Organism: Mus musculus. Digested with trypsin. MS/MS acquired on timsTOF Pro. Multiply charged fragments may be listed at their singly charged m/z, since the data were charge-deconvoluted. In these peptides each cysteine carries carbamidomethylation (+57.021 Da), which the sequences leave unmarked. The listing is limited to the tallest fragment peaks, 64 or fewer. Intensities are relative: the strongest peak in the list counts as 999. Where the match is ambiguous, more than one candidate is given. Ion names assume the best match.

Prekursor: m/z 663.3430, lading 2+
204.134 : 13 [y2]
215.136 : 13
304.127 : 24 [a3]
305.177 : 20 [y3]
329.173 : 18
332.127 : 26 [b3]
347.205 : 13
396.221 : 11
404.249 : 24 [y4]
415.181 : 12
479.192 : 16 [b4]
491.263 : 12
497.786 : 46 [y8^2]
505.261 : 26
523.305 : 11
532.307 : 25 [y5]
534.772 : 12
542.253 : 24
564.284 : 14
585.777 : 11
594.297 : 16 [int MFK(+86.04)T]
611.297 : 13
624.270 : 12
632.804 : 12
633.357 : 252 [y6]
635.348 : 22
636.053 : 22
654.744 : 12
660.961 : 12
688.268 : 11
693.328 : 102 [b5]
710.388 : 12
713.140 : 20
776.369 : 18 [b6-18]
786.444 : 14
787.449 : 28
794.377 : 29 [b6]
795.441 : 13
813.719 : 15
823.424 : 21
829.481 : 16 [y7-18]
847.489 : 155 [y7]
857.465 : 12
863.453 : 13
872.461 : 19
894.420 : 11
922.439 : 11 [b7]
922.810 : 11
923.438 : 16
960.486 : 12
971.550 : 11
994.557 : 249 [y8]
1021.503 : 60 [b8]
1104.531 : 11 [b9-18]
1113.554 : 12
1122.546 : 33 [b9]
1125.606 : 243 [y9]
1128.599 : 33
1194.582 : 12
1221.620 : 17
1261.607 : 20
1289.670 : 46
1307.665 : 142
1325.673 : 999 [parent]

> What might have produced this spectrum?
{"AEMFK(+86.04)TQVTGK": "fairly confident, 90%"}

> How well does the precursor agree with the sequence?
The calculated m/z equals 663.3421; accordingly, the error equals +1.3 ppm.

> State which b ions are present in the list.
b3, b4, b5, b6, b7, b8 and b9.